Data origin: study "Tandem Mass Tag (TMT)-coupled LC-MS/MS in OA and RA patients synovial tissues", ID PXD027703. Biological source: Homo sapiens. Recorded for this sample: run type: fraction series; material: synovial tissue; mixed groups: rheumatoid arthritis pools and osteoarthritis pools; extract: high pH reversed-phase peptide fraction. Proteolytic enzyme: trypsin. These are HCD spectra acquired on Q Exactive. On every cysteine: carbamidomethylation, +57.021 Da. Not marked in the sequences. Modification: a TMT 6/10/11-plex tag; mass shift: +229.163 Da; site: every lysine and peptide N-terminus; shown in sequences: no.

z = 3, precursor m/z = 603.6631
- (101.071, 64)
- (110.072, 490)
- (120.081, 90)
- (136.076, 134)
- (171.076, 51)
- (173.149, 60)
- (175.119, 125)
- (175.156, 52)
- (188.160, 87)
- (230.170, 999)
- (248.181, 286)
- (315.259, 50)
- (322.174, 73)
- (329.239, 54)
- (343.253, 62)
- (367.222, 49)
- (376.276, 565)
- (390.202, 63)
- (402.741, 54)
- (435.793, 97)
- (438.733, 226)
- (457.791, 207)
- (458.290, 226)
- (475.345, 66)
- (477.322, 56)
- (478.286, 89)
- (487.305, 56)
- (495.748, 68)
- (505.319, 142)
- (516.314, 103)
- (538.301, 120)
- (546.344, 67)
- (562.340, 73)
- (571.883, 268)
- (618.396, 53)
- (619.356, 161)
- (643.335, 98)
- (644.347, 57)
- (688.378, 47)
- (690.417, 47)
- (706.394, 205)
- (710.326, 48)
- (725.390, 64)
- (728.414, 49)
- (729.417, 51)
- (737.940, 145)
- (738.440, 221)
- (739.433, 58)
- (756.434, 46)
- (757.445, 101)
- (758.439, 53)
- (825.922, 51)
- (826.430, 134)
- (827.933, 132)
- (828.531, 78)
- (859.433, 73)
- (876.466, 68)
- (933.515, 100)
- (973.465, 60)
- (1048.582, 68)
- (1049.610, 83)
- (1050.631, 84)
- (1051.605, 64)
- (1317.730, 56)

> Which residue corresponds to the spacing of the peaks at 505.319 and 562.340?
The gap amounts to 57.021; the matching residue is glycine (G) at residue mass 57.021.

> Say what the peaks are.
120.081: immonium F | 230.170: intact tag | 376.276: y1 | 438.733: b5^2 | 487.305: y2-18 | 495.748: b6^2 | 505.319: y2 | 516.314: b2-17 | 562.340: y3 | 619.356: y4 | 688.378: y5-18 | 706.394: y5 | 859.433: b5-17 | 876.466: b5 | 933.515: y7 | 973.465: b6-17

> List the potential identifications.
FRPMDNLSGGEK (secure, 99%)